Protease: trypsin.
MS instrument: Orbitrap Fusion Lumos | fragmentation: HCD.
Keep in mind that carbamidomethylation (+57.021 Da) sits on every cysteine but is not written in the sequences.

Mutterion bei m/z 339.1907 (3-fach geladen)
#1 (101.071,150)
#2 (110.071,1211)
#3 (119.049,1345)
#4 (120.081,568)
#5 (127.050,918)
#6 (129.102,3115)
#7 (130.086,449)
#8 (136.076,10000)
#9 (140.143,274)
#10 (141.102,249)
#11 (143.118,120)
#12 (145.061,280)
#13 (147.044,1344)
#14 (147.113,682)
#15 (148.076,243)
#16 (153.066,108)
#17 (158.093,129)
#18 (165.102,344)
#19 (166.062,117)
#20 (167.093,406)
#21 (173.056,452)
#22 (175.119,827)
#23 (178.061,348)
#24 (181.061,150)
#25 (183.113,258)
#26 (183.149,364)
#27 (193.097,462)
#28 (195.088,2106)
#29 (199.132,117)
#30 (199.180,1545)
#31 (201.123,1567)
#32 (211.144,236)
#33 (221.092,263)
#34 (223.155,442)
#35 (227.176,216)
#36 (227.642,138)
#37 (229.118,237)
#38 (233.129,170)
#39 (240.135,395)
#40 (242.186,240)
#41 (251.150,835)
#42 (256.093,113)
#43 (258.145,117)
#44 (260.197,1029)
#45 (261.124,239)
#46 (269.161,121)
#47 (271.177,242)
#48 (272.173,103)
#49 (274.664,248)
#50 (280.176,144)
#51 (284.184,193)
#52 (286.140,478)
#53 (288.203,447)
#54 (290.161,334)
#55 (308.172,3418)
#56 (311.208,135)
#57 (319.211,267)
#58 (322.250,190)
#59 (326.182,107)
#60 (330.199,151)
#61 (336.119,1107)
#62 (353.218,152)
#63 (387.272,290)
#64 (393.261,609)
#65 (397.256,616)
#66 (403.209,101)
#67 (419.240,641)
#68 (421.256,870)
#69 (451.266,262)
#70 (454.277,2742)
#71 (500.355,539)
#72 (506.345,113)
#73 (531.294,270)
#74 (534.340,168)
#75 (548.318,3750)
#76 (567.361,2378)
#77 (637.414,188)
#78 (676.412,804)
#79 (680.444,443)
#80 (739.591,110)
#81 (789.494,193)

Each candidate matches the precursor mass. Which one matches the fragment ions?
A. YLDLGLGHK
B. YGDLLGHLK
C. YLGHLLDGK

The answer is B.

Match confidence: 99%
Annotated peaks: 136.076 (imm. Y); 308.172 (int. LGH); 129.102 (y(1)-H2O); 454.277 (y(4)); 567.361 (y(5)); 110.071 (imm. H); 336.119 (b(3)); 260.197 (y(2)); 421.256 (int. LLGH); 147.113 (y(1)); 397.256 (y(3)); 286.140 (int. GDL); 193.097 (a(2)); 130.086 (y(1)-NH3); 680.444 (y(6)); 221.092 (b(2)); 242.186 (y(2)-H2O); 284.184 (y(5)²⁺); 227.642 (y(4)²⁺); 199.132 (y(3)²⁺)